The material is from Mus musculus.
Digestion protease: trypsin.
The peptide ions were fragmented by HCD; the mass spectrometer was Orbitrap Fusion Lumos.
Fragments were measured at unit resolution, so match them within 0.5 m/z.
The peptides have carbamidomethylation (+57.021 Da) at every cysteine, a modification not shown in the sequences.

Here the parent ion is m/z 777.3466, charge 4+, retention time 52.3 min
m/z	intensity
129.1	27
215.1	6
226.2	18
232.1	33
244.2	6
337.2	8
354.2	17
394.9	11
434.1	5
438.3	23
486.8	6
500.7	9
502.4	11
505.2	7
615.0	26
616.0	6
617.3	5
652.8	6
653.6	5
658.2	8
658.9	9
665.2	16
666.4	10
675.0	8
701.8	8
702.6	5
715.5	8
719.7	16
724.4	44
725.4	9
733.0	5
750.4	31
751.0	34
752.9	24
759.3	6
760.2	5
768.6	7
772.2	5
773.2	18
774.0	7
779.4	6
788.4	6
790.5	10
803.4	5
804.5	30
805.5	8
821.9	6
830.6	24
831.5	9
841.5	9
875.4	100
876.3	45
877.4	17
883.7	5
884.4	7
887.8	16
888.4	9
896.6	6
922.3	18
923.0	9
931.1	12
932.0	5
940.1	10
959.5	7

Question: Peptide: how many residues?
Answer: Residues: 27.

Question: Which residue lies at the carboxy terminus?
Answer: Arginine, R.

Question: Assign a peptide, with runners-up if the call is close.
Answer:
#1 VDQDKDRDCSLDCPSSPQKPLCASDGR: 0.99

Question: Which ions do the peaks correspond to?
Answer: {"232.1": "y(2)", "434.1": "y(4)", "438.3": "y(8)²⁺", "486.8": "b(8)²⁺", "500.7": "y(14)³⁺", "502.4": "y(9)²⁺", "505.2": "y(5)", "615.0": "y(11)²⁺", "665.2": "y(6)", "701.8": "y(13)²⁺", "724.4": "b(12)²⁺", "750.4": "y(14)²⁺", "773.2": "precursor-H2O⁴⁺", "804.5": "b(13)²⁺", "830.6": "y(15)²⁺", "875.4": "y(8)", "876.3": "y(8)+i", "896.6": "b(15)²⁺", "922.3": "y(24)³⁺", "931.1": "b(16)-H2O²⁺", "940.1": "b(16)²⁺"}

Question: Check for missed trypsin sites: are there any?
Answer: Missed sites: 2, after K5 and R7.

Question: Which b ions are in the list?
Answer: b8, b12, b13, b15 and b16.